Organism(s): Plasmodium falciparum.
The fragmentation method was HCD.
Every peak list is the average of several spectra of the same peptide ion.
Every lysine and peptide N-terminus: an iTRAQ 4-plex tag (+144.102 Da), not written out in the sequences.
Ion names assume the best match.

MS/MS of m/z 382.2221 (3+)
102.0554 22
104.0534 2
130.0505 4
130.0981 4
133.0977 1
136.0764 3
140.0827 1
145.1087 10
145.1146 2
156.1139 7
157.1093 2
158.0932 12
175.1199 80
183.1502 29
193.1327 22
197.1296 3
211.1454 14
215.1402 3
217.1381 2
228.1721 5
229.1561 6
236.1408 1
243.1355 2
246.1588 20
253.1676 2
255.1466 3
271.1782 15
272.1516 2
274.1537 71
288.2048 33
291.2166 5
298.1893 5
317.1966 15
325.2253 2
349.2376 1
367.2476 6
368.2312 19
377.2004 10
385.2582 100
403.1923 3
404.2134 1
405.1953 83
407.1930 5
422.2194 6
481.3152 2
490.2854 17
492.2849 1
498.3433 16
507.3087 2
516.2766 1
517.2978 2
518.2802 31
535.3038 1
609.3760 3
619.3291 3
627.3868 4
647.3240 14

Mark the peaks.
175.1199 [y1], 288.2048 [y2], 385.2582 [y3], 193.1327 [y3++], 498.3433 [y4], 627.3868 [y5], 274.1537 [b1], 405.1953 [b2], 518.2802 [b3], 647.3240 [b4], 157.1093 [y1-H2O], 158.0932 [y1-NH3], 271.1782 [y2-NH3], 367.2476 [y3-H2O], 368.2312 [y3-NH3], 481.3152 [y4-NH3], 609.3760 [y5-H2O], 246.1588 [a1], 377.2004 [a2], 490.2854 [a3], 619.3291 [a4], 183.1502 [internal LP-CO], 211.1454 [internal LP], 215.1402 [internal IE-CO], 243.1355 [internal IE], 102.0554 [imm(E)], 104.0534 [imm(M)], 145.1087 [tag ion]

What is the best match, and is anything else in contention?
EMIELPLR
How sure: 99%

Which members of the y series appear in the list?
y1, y2, y3, y4 and y5.

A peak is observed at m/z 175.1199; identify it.
m/z 175.1199 represents y1, namely the last residue (R), charge 1+.